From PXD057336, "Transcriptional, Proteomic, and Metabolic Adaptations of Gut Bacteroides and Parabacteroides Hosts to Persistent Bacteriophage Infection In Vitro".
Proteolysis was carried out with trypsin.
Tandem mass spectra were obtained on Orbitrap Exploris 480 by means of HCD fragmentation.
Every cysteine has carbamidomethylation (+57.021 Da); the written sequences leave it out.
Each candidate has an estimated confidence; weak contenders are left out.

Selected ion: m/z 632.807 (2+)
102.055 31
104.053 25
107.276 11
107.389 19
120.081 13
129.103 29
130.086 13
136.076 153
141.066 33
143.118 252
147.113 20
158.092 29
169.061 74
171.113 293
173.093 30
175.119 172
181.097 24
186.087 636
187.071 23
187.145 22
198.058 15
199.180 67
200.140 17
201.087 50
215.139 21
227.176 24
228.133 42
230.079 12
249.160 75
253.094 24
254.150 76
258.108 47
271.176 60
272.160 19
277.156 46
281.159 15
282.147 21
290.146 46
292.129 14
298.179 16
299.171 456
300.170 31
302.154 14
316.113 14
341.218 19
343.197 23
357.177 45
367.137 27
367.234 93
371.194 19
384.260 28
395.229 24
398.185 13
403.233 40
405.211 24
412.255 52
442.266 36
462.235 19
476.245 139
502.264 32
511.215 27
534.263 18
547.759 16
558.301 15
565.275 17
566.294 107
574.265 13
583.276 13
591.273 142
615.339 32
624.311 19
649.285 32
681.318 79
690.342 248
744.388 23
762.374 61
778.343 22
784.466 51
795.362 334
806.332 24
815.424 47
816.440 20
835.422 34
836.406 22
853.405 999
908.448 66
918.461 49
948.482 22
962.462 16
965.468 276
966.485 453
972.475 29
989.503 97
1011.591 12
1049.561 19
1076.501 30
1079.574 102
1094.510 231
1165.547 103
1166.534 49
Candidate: VAEGINDYLDR
ID confidence: 0.90
Runners-up: none in contention
Mods: none; Monoisotopic mass: 1263.6095 Da; Bond coverage: 10 of 10; Stretches of unproven order: none
What each peak is: 102.055 [imm(E)], 136.076 [imm(Y)], 143.118 [a2], 158.092 [y1-NH3], 171.113 [b2], 175.119 [y1], 258.108 [int AEG], 272.160 [a3], 282.147 [b3-H2O], 290.146 [y2], 357.177 [b4], 371.194 [int AEGI], 398.185 [y6++], 403.233 [y3], 547.759 [y9++], 566.294 [y4], 583.276 [y10++], 681.318 [y5], 778.343 [y6-NH3], 795.362 [y6], 908.448 [y7], 965.468 [y8], 1076.501 [y9-H2O], 1094.510 [y9], 1165.547 [y10]
Probably co-isolated: ANLIYVDATER, charge 2, m/z 632.83; its peaks: 186.087 [b2], 299.171 [b3], 405.211 [y3], 412.255 [b4], 476.245 [y4], 591.273 [y5], 690.342 [y6], 853.405 [y7], 966.485 [y8], 1079.574 [y9]